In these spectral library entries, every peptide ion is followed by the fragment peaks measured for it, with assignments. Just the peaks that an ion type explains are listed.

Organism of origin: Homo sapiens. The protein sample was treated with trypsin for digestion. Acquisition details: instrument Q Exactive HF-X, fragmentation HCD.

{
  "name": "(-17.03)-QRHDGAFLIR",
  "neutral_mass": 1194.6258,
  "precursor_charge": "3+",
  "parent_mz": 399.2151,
  "ions": [[84.045, 39, "a1"], [86.097, 485, "immonium L/I"], [88.040, 40, "immonium D"], [101.072, 25, "immonium Q"], [110.071, 87, "immonium H"], [120.081, 999, "immonium F"], [129.066, 34, "int(GA)"], [158.092, 37, "y1-NH3"], [173.055, 33, "int(DG)"], [175.119, 384, "y1"], [191.117, 39, "int(AF-CO)"], [199.180, 44, "int(LI-CO)"], [201.144, 27, "y3++"], [203.103, 146, "b3++"], [219.112, 20, "int(AF)"], [227.175, 22, "int(LI)"], [233.164, 88, "int(FL-CO)"], [253.093, 20, "int(HD)"], [260.616, 398, "b4++"], [261.159, 61, "int(FL)"], [268.140, 87, "b2"], [271.175, 71, "y2-NH3"], [274.680, 73, "y4++"], [288.202, 411, "y2"], [289.127, 835, "b5++"], [324.645, 150, "b6++"], [384.257, 28, "y3-NH3"], [389.169, 19, "b7-H2O++"], [401.287, 566, "y3"], [405.199, 72, "b3"], [520.222, 71, "b4"], [548.354, 431, "y4"], [560.221, 20, "b5-NH3"], [577.247, 221, "b5"], [619.389, 97, "y5"], [620.286, 111, "a6"], [630.272, 46, "b6-H2O"], [631.263, 25, "b6-NH3"], [648.285, 290, "b6"], [676.411, 103, "y6"], [767.358, 26, "a7"], [795.350, 57, "b7"]]
}
Conf.: high, 99%

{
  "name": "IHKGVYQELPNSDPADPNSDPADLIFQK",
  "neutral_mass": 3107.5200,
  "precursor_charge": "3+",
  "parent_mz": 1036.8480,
  "ions": [[251.149, 197, "b2"], [258.144, 52, "y2-NH3"], [275.172, 77, "y2"], [276.135, 77, "int(FQ)"], [284.123, 488, "int(DPA)"], [299.135, 109, "int(PNS)"], [399.152, 64, "int(DPAD)"], [414.161, 724, "int(PNSD)"], [422.239, 388, "y3"], [507.336, 58, "a5"], [510.294, 64, "int(PADLI)"], [535.330, 211, "b5"], [582.249, 76, "int(PNSDPA)"], [648.407, 175, "y5"], [663.839, 52, "y12-H2O++"], [672.841, 390, "y12++"], [698.400, 81, "b6"], [732.370, 74, "b13-H2O++"], [741.369, 243, "b13++"], [763.435, 89, "y6"], [814.401, 246, "y15++"], [825.416, 71, "b15++"], [826.442, 110, "b7"], [882.930, 238, "b16++"], [931.522, 755, "y8"], [955.499, 252, "b8"], [1020.988, 65, "y19++"], [1021.492, 104, "y19++ isotope"], [1040.580, 60, "a9"], [1046.555, 161, "y9"], [1051.547, 57, "b9-NH3"], [1068.580, 834, "b9"], [1089.513, 53, "b20++"], [1133.562, 180, "y10"], [1247.617, 106, "y11"], [1279.678, 64, "b11"], [1327.647, 67, "y12-NH3"], [1344.670, 999, "y12"], [1348.687, 51, "b12-H2O"], [1459.690, 120, "y13"], [1464.709, 57, "b13-NH3"], [1481.737, 404, "b13"], [1627.781, 208, "y15"], [1649.830, 67, "b15"], [1764.862, 229, "b16"]]
}
Conf.: high, 99%